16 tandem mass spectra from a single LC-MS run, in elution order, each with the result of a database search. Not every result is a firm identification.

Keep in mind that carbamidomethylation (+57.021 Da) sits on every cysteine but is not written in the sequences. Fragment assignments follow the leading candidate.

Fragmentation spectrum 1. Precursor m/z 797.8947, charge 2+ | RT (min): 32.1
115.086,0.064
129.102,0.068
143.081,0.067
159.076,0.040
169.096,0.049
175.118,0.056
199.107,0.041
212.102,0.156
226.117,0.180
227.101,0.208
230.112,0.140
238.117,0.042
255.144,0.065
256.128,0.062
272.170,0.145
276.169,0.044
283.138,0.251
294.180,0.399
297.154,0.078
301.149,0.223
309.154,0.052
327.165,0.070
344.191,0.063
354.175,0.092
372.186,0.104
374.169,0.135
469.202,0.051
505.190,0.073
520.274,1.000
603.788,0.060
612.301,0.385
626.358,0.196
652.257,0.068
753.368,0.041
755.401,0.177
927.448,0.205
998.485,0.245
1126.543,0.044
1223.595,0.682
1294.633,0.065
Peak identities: no ion series assigned
Interpretation: not identified

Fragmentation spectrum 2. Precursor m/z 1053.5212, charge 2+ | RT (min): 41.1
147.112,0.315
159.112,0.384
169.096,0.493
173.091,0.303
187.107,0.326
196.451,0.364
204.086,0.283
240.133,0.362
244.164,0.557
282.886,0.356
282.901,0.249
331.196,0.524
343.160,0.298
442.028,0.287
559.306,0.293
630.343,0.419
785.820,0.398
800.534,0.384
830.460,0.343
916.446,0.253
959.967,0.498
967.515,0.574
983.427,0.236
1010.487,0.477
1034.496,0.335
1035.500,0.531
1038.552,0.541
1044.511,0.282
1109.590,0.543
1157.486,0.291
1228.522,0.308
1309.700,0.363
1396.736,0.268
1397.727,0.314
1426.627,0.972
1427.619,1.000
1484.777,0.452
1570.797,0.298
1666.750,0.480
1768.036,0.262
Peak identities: no ion series assigned
Interpretation: unassigned

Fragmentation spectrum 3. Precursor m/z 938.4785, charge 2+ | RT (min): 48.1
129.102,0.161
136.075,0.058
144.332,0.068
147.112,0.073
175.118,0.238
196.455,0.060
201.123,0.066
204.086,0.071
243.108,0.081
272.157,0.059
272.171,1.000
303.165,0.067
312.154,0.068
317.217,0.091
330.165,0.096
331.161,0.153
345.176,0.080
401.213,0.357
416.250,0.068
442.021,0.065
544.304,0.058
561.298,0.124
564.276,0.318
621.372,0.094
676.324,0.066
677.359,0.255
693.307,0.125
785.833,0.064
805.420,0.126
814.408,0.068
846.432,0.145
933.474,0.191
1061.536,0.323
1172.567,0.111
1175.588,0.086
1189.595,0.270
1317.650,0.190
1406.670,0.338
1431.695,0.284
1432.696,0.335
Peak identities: no ion series assigned
Interpretation: none found

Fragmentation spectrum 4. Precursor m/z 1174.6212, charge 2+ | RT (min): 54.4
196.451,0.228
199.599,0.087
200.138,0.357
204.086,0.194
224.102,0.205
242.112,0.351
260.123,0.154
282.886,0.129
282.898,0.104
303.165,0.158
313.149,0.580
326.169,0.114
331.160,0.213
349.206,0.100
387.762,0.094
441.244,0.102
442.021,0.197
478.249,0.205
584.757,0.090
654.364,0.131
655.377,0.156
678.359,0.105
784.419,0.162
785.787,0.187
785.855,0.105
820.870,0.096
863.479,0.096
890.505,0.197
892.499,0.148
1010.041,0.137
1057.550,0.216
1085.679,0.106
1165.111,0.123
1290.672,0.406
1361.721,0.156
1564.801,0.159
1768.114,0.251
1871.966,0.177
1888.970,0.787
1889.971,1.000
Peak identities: no ion series assigned
Interpretation: no peptide assigned

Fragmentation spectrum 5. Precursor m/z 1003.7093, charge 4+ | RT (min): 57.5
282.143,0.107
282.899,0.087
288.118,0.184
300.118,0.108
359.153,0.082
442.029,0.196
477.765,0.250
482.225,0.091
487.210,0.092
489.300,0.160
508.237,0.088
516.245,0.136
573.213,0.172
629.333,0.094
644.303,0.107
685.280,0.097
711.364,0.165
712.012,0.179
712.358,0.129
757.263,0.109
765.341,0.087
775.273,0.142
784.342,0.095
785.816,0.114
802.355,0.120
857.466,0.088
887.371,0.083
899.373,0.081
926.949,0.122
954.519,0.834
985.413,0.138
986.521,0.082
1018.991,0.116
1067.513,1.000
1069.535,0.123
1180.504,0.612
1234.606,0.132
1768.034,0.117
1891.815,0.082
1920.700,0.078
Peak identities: no ion series assigned
Interpretation: unidentified

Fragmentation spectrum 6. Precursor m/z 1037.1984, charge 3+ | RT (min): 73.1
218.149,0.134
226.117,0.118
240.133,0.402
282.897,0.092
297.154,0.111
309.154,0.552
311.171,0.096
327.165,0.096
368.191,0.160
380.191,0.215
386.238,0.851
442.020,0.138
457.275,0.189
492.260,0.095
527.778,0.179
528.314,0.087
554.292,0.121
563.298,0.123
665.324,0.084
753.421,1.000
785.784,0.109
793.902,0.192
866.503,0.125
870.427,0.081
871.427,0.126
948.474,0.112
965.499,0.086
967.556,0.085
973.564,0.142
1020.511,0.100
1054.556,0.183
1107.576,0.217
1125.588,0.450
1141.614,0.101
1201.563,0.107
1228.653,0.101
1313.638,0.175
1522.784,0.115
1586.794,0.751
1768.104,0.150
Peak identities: no ion series assigned
Interpretation: none found

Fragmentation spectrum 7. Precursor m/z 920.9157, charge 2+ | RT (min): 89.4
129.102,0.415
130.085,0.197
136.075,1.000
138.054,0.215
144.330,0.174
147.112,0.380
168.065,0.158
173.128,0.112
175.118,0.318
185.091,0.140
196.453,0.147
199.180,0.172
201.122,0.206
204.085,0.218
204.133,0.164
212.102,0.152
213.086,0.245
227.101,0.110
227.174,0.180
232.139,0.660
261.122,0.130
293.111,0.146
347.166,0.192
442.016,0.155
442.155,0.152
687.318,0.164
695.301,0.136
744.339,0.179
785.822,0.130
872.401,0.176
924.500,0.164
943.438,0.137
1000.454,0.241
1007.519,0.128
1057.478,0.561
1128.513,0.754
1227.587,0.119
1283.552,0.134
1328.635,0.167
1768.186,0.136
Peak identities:
175.118	y1 +R
1328.635	y9
212.102	b2 +NP
Interpretation: NPDGELM[Oxidation]PWCFFRR
Certainty: 35%

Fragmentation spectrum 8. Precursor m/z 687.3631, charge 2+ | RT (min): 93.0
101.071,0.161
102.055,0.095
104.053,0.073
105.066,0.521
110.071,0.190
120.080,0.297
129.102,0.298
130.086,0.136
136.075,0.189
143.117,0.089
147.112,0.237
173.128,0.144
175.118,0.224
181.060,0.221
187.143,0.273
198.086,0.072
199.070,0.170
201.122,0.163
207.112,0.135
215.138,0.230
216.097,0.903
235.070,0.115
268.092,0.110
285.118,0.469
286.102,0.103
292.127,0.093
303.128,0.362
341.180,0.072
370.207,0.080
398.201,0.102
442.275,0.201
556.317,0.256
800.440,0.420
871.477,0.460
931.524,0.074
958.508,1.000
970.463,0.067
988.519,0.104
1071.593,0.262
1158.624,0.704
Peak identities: no ion series assigned
Interpretation: no reliable match

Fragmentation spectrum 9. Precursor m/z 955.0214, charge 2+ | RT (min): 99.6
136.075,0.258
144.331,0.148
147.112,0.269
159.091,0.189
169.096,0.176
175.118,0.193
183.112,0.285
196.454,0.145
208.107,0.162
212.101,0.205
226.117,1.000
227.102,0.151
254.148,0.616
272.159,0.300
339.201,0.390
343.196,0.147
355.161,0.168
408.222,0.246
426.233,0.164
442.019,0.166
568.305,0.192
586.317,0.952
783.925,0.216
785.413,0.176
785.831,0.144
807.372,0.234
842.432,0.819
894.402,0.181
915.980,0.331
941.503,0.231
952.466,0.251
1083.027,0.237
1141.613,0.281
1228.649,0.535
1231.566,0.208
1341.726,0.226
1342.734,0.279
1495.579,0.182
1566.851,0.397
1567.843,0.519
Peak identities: no ion series assigned
Interpretation: unidentified

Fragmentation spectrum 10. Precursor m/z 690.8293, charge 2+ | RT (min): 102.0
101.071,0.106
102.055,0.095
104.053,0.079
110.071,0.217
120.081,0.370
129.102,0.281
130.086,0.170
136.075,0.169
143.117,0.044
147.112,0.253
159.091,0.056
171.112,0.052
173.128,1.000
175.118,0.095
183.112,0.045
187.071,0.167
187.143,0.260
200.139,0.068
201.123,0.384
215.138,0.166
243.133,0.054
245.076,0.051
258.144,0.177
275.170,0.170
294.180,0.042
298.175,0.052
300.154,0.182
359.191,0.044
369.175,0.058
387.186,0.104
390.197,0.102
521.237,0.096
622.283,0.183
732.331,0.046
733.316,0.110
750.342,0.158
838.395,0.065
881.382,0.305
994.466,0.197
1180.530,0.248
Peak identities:
147.112	y1 +K
994.466	y12
258.144	b2 +EK
387.186	b3 +E
129.102	y1-H2O
130.086	y1-NH3
200.139	y2-H2O
201.123	y2-NH3
369.175	b3-H2O
102.055	a1
359.191	a3
104.053	Imm-M
Interpretation: EKESGGGAMAASSAK
Certainty: 55%

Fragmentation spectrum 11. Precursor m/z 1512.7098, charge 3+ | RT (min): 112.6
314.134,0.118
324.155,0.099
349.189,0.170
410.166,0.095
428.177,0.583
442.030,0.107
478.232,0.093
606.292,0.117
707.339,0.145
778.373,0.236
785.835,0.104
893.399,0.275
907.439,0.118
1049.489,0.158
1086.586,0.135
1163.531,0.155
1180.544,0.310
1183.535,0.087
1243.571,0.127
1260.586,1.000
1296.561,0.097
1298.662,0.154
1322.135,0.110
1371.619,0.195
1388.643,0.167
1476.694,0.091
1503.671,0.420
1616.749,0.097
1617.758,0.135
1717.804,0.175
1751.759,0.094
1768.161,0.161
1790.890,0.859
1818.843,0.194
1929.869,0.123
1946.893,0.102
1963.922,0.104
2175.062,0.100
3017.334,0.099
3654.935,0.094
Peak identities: no ion series assigned
Interpretation: not identified

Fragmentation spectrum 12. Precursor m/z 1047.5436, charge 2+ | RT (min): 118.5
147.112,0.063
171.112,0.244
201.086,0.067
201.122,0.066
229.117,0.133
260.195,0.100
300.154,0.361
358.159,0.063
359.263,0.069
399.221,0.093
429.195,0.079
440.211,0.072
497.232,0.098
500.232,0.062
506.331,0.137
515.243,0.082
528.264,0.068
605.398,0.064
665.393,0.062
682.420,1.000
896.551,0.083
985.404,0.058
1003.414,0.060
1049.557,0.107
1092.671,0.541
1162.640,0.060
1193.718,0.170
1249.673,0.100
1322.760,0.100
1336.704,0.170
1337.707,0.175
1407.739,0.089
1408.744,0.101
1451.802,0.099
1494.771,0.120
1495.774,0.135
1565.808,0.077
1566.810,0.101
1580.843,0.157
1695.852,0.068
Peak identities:
147.112	y1 +K
260.195	y2 +L
359.263	y3 +V
506.331	y4 +F
605.398	y5 +V
1049.557	y9
1162.640	y10 +L
1249.673	y11 +S
1336.704	y12 +S
1407.739	y13 +A
1494.771	y14 +S
1565.808	y15 +A
171.112	b2 +AV
300.154	b3 +E
399.221	b4 +V
528.264	b5 +E
358.159	internal EVE
429.195	internal EVEA
1337.707	y12 iso1
1408.744	y13 iso1
1495.774	y14 iso1
1566.810	y15 iso1
Interpretation: AVEVEASASSLNTNDVFVLK at M+1
Certainty: 90%

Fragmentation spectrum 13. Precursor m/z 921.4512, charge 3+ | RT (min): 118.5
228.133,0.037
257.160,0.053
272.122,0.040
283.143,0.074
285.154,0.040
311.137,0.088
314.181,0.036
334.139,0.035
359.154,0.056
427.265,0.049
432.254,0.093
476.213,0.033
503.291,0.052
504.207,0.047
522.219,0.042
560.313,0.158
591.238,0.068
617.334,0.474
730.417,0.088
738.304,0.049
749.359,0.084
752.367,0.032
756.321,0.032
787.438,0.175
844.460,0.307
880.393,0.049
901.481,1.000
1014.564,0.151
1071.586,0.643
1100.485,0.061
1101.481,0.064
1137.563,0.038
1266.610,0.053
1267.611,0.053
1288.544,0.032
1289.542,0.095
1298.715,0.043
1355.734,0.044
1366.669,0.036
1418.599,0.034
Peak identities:
432.254	y4
503.291	y5 +A
560.313	y6 +G
617.334	y7 +G
730.417	y8 +L
787.438	y9 +G
844.460	y10 +G
901.481	y11 +G
1014.564	y12 +L
1071.586	y13 +G
1298.715	y16 +GGI
1355.734	y17 +G
257.160	y2-NH3
272.122	b3-H2O
359.154	b4-H2O
522.219	b5-H2O
756.321	b7-H2O
1288.544	b13-NH3
228.133	internal GGI
285.154	internal GGGI
1289.542	b13-NH3 iso1
Interpretation: TSTSYSFRSSSGGTGGGIGLGGGLGGAGTVR at M+1
Certainty: 90%

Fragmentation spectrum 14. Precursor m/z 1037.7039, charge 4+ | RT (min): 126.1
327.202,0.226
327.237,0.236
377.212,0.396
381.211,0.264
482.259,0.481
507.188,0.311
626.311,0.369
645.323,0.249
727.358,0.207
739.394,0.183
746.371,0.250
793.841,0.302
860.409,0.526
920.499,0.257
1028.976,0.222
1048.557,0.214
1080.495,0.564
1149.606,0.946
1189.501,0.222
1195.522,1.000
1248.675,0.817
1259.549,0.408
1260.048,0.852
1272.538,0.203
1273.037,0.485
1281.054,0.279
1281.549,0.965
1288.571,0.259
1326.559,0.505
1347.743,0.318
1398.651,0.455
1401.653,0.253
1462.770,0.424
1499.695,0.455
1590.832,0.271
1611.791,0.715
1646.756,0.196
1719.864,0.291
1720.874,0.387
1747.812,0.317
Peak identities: no ion series assigned
Interpretation: none found

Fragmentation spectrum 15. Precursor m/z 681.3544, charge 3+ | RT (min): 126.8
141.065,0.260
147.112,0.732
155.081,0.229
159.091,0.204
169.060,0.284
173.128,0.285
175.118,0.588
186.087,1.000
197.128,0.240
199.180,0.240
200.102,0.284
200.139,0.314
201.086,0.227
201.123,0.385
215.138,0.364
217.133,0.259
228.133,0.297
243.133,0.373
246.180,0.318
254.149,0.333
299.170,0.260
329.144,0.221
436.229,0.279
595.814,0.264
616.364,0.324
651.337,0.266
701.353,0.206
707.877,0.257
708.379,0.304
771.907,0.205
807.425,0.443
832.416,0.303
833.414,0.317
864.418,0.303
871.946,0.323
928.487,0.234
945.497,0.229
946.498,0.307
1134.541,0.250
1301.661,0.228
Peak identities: no ion series assigned
Interpretation: none found

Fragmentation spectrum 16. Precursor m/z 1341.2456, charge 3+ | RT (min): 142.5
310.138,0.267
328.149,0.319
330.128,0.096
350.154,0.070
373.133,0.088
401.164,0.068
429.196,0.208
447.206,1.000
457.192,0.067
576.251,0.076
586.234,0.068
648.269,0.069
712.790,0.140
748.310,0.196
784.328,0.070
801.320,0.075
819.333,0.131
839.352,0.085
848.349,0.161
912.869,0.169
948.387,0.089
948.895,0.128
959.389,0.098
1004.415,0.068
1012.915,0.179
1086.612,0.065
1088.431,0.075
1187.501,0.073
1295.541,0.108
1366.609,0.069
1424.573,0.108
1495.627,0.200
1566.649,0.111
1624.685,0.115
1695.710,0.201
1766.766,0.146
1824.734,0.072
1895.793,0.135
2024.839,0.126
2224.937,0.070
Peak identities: no ion series assigned
Interpretation: no confident match

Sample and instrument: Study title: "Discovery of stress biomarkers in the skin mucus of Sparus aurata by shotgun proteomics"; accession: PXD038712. The sample derives from Sparus aurata. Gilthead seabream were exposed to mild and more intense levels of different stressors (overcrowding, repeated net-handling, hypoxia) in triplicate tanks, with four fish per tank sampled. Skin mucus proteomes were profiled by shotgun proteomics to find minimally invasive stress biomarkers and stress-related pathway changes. Experimental condition: material: skin mucus; treatment: hypoxia. Proteins were proteolysed with trypsin. MS instrument: Q Exactive.